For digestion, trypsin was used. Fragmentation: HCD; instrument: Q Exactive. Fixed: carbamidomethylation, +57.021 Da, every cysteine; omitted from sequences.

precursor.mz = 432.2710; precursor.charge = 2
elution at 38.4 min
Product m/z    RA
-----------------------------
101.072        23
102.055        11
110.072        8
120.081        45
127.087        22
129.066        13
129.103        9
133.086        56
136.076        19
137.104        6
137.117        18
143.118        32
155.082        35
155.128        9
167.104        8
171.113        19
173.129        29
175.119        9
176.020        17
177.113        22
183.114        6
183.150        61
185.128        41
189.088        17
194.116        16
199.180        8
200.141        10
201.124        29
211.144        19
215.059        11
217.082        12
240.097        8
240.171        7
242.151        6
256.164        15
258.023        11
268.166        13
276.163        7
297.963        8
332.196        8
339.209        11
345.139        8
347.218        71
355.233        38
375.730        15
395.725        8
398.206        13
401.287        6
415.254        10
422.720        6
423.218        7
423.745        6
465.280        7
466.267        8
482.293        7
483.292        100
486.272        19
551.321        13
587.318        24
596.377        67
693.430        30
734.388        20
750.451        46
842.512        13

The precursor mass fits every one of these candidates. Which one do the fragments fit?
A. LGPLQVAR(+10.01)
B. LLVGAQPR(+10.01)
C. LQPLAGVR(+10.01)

Selected: A, LGPLQVAR(+10.01).

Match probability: 99%
Fragment annotation:
101.07,imm(Q)
143.12,a2
171.11,b2
185.13,y1
240.17,a3
242.15,y4^2+
256.16,y2
268.17,b3
347.22,y6^2+
355.23,y3
375.73,y7^2+
465.28,y4-H2O
466.27,y4-NH3
483.29,y4
596.38,y5
693.43,y6
750.45,y7